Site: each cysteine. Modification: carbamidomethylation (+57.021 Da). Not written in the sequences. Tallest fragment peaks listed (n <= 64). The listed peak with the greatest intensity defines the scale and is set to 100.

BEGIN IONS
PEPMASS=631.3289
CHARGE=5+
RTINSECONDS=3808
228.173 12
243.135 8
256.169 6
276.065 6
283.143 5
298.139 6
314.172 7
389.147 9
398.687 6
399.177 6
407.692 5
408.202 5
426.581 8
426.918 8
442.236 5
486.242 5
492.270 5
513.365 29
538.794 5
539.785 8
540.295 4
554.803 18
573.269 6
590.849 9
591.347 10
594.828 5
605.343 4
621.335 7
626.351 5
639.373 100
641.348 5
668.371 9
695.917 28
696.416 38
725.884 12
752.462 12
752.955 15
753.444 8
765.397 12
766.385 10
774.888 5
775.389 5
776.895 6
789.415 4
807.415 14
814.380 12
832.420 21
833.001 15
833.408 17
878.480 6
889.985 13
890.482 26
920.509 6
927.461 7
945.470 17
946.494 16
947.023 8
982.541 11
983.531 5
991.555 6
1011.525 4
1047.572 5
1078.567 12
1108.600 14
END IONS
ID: K[+27.9949]VADALTNAVAHVDDMPNALSALSDLHAHK (outside chance, 30%)
Labelled peaks:
- 228.173: a2
- 256.169: b2
- 442.236: b4
- 492.270: y4
- 539.785: y10 2+
- 605.343: y5
- 626.351: b6
- 766.385: b15-NH3 2+
- 774.888: b15 2+
- 775.389: b15 2+ iso1
- 789.415: y7-H2O
- 807.415: y7
- 920.509: y8
- 1078.567: y10

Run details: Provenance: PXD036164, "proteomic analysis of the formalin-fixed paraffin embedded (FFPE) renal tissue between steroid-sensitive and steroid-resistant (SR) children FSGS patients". Sample origin: Homo sapiens. The sample: material: kidney biopsy, formalin-fixed paraffin-embedded; clinical group: focal segmental glomerulosclerosis (children). The sample was digested using trypsin. Fragment spectra were generated by HCD and measured on Q Exactive HF.